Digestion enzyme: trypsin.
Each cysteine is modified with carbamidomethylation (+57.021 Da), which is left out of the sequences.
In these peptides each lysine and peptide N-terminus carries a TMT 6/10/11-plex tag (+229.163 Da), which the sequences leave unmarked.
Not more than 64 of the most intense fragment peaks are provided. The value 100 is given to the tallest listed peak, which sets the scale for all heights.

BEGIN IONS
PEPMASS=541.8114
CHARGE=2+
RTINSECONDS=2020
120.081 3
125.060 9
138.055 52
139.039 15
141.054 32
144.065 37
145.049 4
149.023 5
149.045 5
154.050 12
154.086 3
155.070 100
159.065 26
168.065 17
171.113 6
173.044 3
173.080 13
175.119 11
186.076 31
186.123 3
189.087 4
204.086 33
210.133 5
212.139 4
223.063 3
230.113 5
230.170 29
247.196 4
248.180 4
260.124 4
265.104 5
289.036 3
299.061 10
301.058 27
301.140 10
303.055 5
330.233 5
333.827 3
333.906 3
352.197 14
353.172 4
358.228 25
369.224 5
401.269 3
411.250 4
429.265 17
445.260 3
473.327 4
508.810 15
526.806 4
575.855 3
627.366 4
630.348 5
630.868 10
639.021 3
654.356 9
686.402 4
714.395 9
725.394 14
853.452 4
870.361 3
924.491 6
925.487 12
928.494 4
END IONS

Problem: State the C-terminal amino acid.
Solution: Arginine, symbol R.

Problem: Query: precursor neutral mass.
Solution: 1081.608 Da, where the mass equals 2 times (m/z − 1.00728).

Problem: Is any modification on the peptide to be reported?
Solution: No, there is none to report.

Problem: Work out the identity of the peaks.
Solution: 175.119 = y1, 369.224 = y3, 654.356 = y6, 725.394 = y7, 358.228 = b1, 429.265 = b2, 627.366 = b4, 714.395 = b5, 352.197 = y3-NH3, 330.233 = a1, 401.269 = a2, 686.402 = a5, 230.170 = intact tag

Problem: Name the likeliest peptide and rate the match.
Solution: QAPTSPPR
Chance of being right: 0.95
Runners-up: nothing close

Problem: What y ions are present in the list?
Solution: y1, y3, y6 and y7.

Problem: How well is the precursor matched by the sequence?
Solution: m/z calculated: 541.8114. Resulting error: 0.0 ppm.